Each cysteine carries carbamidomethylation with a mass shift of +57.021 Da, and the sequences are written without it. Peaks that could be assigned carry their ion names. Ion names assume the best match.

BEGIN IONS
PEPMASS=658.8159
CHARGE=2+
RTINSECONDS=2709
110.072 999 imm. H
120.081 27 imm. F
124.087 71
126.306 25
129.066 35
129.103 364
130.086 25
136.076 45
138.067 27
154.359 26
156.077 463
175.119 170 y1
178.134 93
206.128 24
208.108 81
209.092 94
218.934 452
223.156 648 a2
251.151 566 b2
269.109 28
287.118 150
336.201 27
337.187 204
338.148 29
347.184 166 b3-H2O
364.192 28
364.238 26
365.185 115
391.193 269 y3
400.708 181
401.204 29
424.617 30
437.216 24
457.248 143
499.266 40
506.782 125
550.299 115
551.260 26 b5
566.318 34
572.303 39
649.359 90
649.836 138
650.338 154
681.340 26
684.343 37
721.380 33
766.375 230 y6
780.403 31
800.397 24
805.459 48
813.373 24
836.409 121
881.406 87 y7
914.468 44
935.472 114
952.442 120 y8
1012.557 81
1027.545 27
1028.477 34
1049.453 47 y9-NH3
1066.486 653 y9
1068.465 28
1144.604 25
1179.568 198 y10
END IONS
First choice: HLNADFLDSER
Estimated confidence: firm, 99%
Could also be: -
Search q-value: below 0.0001 | From protein: Limpet, isoform K (Lmpt, Q7KUQ6) | Position in protein: 1439-1449 | Precursor neutral mass: 1315.617 Da | Order not shown by the fragments: F6-D8, S9-E10

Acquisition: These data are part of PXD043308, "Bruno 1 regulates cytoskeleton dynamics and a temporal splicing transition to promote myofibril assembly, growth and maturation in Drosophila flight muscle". Species sampled: Drosophila melanogaster. Sample details: material: flight muscle. Digestion protease: trypsin. Spectra were recorded on Q Exactive HF using HCD fragmentation.